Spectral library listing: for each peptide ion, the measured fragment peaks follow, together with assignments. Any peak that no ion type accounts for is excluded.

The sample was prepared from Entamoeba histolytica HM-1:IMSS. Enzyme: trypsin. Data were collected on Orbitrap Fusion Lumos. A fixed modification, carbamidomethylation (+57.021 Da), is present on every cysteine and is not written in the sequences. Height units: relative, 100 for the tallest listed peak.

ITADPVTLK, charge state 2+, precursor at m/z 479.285
557.365   100 [y5] | 187.144   63 [a2] | 844.476   58 [y8] | 743.428   55 [y7] | 215.139   35 [b2]
361.244   29 [y3] | 197.128   24 [b2-H2O] | 672.392   18 [y6] | 147.113   16 [y1] | 129.102   16 [y1-H2O]
298.176   13 [PVT internal] | 173.092   10 [TA internal] | 280.165   9 [PVT-H2O internal] | 260.197   9 [y2] | 145.097   8 [TA-CO internal]
130.086   8 [y1-NH3] | 698.373   6 [b7] | 288.119   6 [TAD internal] | 539.356   6 [y5-H2O] | 579.315   6 [b6-H2O]
411.260   6 [PVTL internal] | 268.166   5 [b3-H2O] | 383.193   4 [b4-H2O] | 597.325   4 [b6] | 826.466   4 [y8-H2O]
284.124   3 [ADP internal] | 279.187   3 [y5 2+] | 401.204   3 [b4] | 155.081   3 [TA-H2O internal] | 312.154   3 [DPV internal]
460.314   2 [y4] | 680.358   2 [b7-H2O]
Match probability: 99%

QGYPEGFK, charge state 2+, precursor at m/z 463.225
136.076   100 [Imm-Y] | 577.297   68 [y5] | 289.152   40 [y5 2+] | 454.219   36 [p-H2O 2+] | 147.113   29 [y1]
351.203   27 [y3] | 129.102   26 [y1-H2O] | 120.081   21 [Imm-F] | 480.245   17 [y4] | 130.086   17 [y1-NH3]
168.077   16 [b2-H2O] | 614.257   11 [b6-H2O] | 227.103   10 [PE internal] | 331.140   10 [b3-H2O] | 101.071   10 [a1]
284.124   9 [PEG internal] | 740.359   9 [y6] | 797.380   8 [y7] | 186.087   8 [b2] | 431.192   7 [PEGF internal]
169.061   7 [b2-NH3] | 294.181   6 [y2] | 199.108   5 [PE-CO internal] | 761.324   4 [b7-H2O] | 557.234   4 [b5-H2O]
349.150   4 [b3] | 158.092   4 [a2] | 559.288   3 [y5-H2O] | 332.121   3 [b3-NH3] | 102.055   2 [Imm-E]
Match probability: 99%